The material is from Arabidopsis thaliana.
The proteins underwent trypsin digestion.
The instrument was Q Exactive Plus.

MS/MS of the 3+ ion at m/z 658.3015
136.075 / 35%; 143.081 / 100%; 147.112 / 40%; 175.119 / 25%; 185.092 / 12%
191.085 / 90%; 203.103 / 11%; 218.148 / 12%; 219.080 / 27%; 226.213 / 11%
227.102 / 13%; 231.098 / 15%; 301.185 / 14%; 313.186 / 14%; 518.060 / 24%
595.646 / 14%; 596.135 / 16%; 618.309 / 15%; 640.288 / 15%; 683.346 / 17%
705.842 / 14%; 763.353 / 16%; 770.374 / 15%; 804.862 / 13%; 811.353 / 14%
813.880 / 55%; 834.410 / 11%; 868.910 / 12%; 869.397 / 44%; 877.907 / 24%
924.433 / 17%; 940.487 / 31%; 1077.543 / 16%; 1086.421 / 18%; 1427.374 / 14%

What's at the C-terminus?
K (lysine).

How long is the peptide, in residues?
It has 18 residues.

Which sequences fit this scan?
1. SMQTDTTMHGLSHQEAAK | secure

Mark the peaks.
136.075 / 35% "unknown"; 143.081 / 100% "int(AA)"; 147.112 / 40% "y1"; 175.119 / 25% "unknown"; 185.092 / 12% "int(TT-H2O)"
191.085 / 90% "a2"; 203.103 / 11% "int(TT)"; 218.148 / 12% "y2"; 219.080 / 27% "b2"; 226.213 / 11% "unknown"
227.102 / 13% "unknown"; 231.098 / 15% "unknown"; 301.185 / 14% "unknown"; 313.186 / 14% "unknown"; 518.060 / 24% "unknown"
595.646 / 14% "unknown"; 596.135 / 16% "unknown"; 618.309 / 15% "unknown"; 640.288 / 15% "unknown"; 683.346 / 17% "y6"
705.842 / 14% "y13^2+"; 763.353 / 16% "y14^2+"; 770.374 / 15% "y7"; 804.862 / 13% "unknown"; 811.353 / 14% "unknown"
813.880 / 55% "y15^2+"; 834.410 / 11% "unknown"; 868.910 / 12% "y16-H2O^2+"; 869.397 / 44% "y16-NH3^2+"; 877.907 / 24% "y16^2+"
924.433 / 17% "unknown"; 940.487 / 31% "y9"; 1077.543 / 16% "y10"; 1086.421 / 18% "unknown"; 1427.374 / 14% "unknown"

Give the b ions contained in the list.
b2.

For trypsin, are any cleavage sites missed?
No missed sites.

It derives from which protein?
Glucose-1-phosphate adenylyltransferase large subunit 3, chloroplastic (APL3, P55231), residues 278 to 295 (shared; other genes: 2).

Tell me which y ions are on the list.
y1, y2, y6, y7, y9, y10, y13, y14, y15 and y16.